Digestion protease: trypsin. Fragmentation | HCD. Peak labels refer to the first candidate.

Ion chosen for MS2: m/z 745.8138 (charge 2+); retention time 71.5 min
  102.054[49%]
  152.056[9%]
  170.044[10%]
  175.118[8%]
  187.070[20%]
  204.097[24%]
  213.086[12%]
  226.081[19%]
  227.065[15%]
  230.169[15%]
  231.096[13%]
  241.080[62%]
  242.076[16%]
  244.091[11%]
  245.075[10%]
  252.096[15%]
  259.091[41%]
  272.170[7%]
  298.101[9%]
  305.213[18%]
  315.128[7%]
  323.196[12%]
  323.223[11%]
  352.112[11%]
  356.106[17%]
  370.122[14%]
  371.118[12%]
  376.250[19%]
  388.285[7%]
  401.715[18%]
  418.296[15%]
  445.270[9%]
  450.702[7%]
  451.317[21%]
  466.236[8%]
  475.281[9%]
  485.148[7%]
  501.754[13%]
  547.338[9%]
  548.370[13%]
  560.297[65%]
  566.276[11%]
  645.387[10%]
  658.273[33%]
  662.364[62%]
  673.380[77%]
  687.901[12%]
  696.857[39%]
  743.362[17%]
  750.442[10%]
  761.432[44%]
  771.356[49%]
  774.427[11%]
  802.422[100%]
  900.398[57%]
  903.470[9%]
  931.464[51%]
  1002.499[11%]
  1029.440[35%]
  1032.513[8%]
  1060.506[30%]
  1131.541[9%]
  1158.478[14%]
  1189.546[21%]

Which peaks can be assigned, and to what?
204.097 → y(2)
376.250 → b(1)
658.273 → b(3)
771.356 → b(4)
900.398 → b(5)
1029.440 → b(6)
1158.478 → b(7)
187.070 → y(2)-17
315.128 → y(3)-18
445.270 → b(2)-98
560.297 → b(3)-98
673.380 → b(4)-98
802.422 → b(5)-98
931.464 → b(6)-98
1060.506 → b(7)-98
1189.546 → b(8)-98
743.362 → a(4)
226.081 → int. EN-18
231.096 → int. EE-28
241.080 → int. EE-18
244.091 → int. EN
259.091 → int. EE
102.054 → immonium E
305.213 → intact tag

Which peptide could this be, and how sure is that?
(tmtpro)-AS(ph)DLEEEENA - 99%

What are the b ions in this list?
b1, b3, b4, b5, b6 and b7.

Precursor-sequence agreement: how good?
Computed m/z 745.8146, giving -1.0 ppm error.

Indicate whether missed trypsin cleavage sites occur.
None.